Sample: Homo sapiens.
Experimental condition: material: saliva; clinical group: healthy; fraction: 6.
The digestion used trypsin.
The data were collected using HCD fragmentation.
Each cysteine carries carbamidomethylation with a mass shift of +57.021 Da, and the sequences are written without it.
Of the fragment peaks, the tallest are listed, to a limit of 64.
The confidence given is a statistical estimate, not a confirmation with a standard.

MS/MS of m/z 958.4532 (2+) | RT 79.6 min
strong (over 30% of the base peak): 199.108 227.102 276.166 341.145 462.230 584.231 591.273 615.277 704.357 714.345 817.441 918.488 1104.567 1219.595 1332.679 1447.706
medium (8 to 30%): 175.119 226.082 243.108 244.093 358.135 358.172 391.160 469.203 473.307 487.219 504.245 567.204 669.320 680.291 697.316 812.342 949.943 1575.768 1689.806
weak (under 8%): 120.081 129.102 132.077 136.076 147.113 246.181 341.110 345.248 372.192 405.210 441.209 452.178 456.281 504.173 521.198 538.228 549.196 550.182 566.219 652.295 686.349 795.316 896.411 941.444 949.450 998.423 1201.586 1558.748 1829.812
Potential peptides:
#1 PENQDIDWTLLEGETR, near certain
Elemental formula: C82H126N22O31
Calculated monoisotopic mass: 1914.8959 Da
Precursor mass error: -2.1 ppm
Cleavages seen: 14 of 15
Species: Homo sapiens
Identified fragments:
| m/z | ion |
|---|---|
| 1219.595 | y10 |
| 1104.567 | y9 |
| 584.231 | b5 |
| 918.488 | y8 |
| 462.230 | y4 |
| 227.102 | b2 |
| 704.357 | y6 |
| 591.273 | y5 |
| 1332.679 | y11 |
| 817.441 | y7 |
| 199.108 | a2 |
| 1447.706 | y12 |
| 341.145 | b3 |
| 276.166 | y2 |
| 469.203 | b4 |
| 812.342 | b7 |
| 358.135 | int. NQD |
| 243.108 | int. NQ |
| 567.204 | b5-NH3 |
| 1689.806 | y14 |
| 175.119 | y1 |
| 697.316 | b6 |
| 669.320 | a6 |
| 1575.768 | y13 |
| 244.093 | int. EN |
| 680.291 | b6-NH3 |
| 949.943 | p-NH3^2 |
| 226.082 | int. EN-H2O |
| 566.219 | b5-H2O |
| 795.316 | b7-NH3 |
| 452.178 | b4-NH3 |
| 441.209 | a4 |
| 1201.586 | y10-H2O |
| 686.349 | y6-H2O |
| 1558.748 | y13-NH3 |
| 405.210 | y3 |
| 949.450 | p-H2O^2 |
| 998.423 | b8 |